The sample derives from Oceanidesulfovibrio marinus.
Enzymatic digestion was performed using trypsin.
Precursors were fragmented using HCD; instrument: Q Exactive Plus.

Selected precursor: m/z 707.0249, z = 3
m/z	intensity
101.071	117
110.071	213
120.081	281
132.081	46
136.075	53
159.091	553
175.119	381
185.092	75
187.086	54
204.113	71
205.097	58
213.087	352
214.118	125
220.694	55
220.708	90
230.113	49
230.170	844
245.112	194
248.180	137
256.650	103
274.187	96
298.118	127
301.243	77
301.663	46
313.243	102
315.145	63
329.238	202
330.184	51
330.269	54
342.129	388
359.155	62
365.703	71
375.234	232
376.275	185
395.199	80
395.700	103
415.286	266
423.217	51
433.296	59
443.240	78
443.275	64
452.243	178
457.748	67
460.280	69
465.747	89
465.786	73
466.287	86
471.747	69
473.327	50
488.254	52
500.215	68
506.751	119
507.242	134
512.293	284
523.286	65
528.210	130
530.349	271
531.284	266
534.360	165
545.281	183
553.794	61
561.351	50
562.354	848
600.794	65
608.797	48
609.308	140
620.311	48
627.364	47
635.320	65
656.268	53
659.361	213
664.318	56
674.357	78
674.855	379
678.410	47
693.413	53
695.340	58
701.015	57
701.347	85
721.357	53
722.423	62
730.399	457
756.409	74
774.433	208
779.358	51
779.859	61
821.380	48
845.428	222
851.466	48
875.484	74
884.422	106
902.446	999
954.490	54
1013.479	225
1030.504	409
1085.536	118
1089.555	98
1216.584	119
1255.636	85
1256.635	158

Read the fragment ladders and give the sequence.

Precursor m/z 707.0249, charge 3+, neutral mass 2118.053 Da.

y series read C-terminus first; origin at water plus a proton (19.018):
y1 175.119: +156.101 = R
y2 274.187: +99.068 = V
y3 375.234: +101.047 = T
y4 512.293: +137.059 = H
y5 659.361: +147.068 = F
y6 730.399: +71.038 = A
y7 845.428: +115.029 = D
y8 902.446: +57.018 = G
y9 1030.504: +128.058 = Q
y10 1216.584: +186.080 = W
Spacing between the final y ion and MH+: 902.48 = a gap, not read here

From a start of one proton (1.007), the b ions read from the N-terminal end:
b2 205.097: +204.090 = a gap that fits F + G (order open)
b3 562.354: +357.257 = K(+229.16)
b5 774.433: +212.079 = a gap that fits D + P (order open)
b7 1089.555: +315.122 = a gap that fits E + W (order open)

Between the cleavages of b 774.433 and y 1216.584, by the precursor mass: 129.05 = E

Putting the steps together: <204.090>K[+229.1629]<212.079>EWQGDAFHTVR. This is not a full sequence.

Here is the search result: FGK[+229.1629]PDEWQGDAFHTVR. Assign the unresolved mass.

204.090 Da is FG, whose residues add up to 204.090.
212.079 Da is PD, whose residues add up to 212.080.
The peptide's calculated mass is 2118.049 Da.

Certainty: 0.99
Labelled peaks:
immonium Q	101.071
immonium H	110.071
immonium F	120.081
immonium W	159.091
y1+	175.119
PD-CO internal	185.092
b2-H2O+	187.086
b2+	205.097
PD internal	213.087
tag ion	230.170
y4++	256.650
y2+	274.187
WQ internal	315.145
y5++	330.184
PDE internal	342.129
y6++	365.703
y3+	375.234
GK[+229.1629] internal	415.286
y7++	423.217
b6-H2O++	443.240
b6++	452.243
y9-H2O++	506.751
y9-NH3++	507.242
y4+	512.293
PDEW internal	528.210
a3+	534.360
b7++	545.281
b3+	562.354
b8-NH3++	600.794
y10++	608.797
b8++	609.308
GK[+229.1629]PD internal	627.364
PDEWQ internal	656.268
y5+	659.361
y11-H2O++	664.318
b10++	695.340
p-H2O+++	701.015
p-NH3+++	701.347
y6+	730.399
b5+	774.433
y13++	779.358
y13++ 13C	779.859
y7+	845.428
y8+	902.446
y9-NH3+	1013.479
y9+	1030.504
b7+	1089.555
y10+	1216.584
b9-H2O+	1256.635